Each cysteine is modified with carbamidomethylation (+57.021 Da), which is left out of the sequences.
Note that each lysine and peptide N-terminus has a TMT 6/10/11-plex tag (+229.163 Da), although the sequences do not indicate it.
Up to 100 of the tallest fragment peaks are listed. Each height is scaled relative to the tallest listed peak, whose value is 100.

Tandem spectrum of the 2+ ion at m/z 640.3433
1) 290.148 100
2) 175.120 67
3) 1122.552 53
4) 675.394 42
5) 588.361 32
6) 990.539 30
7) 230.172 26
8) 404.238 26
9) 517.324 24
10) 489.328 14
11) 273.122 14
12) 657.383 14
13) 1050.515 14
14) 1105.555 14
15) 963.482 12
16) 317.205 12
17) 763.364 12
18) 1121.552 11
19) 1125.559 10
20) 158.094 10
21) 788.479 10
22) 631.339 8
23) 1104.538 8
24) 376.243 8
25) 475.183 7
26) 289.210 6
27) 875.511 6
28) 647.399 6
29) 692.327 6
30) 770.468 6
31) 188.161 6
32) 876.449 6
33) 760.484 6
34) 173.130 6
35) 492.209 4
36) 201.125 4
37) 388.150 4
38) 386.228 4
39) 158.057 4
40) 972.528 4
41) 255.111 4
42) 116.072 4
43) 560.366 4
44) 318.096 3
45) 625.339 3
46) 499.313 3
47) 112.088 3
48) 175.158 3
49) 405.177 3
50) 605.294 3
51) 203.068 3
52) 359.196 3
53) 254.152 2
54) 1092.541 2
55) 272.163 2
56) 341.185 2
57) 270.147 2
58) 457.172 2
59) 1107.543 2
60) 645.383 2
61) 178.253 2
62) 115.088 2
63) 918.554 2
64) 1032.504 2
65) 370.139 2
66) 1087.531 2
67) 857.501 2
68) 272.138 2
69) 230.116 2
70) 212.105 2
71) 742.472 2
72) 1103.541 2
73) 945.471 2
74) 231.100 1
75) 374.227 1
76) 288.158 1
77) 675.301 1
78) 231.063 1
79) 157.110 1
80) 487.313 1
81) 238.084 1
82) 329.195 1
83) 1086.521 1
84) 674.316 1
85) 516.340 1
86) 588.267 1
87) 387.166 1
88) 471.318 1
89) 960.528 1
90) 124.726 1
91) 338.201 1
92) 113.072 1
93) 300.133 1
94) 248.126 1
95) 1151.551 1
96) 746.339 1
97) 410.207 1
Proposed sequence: SSIASISDDR
Confidence: very high
Calculated monoisotopic mass: 1278.6618 Da; Mass error: +8.0 ppm; Explained intensity: 76%; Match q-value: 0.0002; Organism: Desulfitobacterium hafniense; Measured neutral mass: 1278.672 Da; Order taken from the database: none
Explained peaks:
  112.09 immonium R-17
  157.11 y1-18
  158.09 y1-17
  173.13 int. SI-28
  175.12 y1
  201.13 int. SI
  203.07 int. SD
  230.17 whole tag
  231.06 int. DD
  254.15 int. SIA-18
  270.15 int. SIS-18
  272.14 y2-18
  272.16 int. SIA
  273.12 y2-17
  288.16 int. SIS
  289.21 a1
  290.15 y2
  317.21 b1
  318.10 int. SDD
  359.20 int. SIAS
  376.24 a2
  386.23 b2-18
  387.17 y3-18
  388.15 y3-17
  404.24 b2
  405.18 y3
  475.18 y4-17
  489.33 a3
  492.21 y4
  499.31 b3-18
  517.32 b3
  560.37 a4
  588.27 y5-17
  588.36 b4
  605.29 y5
  631.34 prec-18^2
  647.40 a5
  657.38 b5-18
  674.32 y6-18
  675.30 y6-17
  675.39 b5
  692.33 y6
  746.34 y7-17
  760.48 a6
  763.36 y7
  770.47 b6-18
  788.48 b6
  857.50 b7-18
  875.51 b7
  876.45 y8
  945.47 y9-18
  963.48 y9
  972.53 b8-18
  990.54 b8

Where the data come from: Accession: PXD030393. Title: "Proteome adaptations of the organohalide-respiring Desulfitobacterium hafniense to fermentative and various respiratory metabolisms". Biological source: Desulfitobacterium hafniense DCB-2. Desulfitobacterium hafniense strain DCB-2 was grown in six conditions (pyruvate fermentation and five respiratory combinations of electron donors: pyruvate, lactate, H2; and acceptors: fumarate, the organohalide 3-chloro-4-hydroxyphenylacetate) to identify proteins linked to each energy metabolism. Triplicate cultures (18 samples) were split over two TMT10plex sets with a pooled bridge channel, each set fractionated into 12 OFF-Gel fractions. The sample: strain: DCB-2; material: cells; extract: OFF-Gel peptide fraction; fraction: 01. The protease here was trypsin. Instrument used: Orbitrap Fusion Lumos. Fragmentation used: HCD.